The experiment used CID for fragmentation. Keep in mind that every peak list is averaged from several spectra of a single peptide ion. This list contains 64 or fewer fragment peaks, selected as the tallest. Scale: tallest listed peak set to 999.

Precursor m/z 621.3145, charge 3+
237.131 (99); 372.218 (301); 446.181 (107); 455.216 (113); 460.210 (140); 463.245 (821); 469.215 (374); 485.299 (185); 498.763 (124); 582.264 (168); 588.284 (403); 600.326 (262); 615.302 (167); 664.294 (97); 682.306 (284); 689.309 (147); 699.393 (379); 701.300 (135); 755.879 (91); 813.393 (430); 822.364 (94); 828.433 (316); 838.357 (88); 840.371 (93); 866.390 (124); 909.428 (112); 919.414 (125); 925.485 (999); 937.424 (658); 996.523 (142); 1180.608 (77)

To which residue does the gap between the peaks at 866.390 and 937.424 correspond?
The two peaks differ by 71.034; this matches alanine (A), residue mass 71.037.

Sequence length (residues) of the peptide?
It contains 18 residues.

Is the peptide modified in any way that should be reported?
None.

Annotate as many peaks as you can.
372.218: y4, 485.299: y5, 600.326: y6, 699.393: y7, 828.433: y8, 925.485: y9, 463.245: y9++, 996.523: y10, 498.763: y10++, 1180.608: y12, 755.879: y15++, 813.393: y16++, 588.284: y17+++, 237.131: b2, 682.306: b6, 866.390: b8, 937.424: b9, 469.215: b9++, 582.264: b11++, 689.309: b13++, 664.294: b6-H2O, 919.414: b9-H2O, 460.210: b9-H2O++, 909.428: a9, 615.302: precursor-H2O+++, 446.181: int. DSKD

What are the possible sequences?
VHDSKDPSAPEVDLPGAK
Chance of being right: 99%
Also possible: none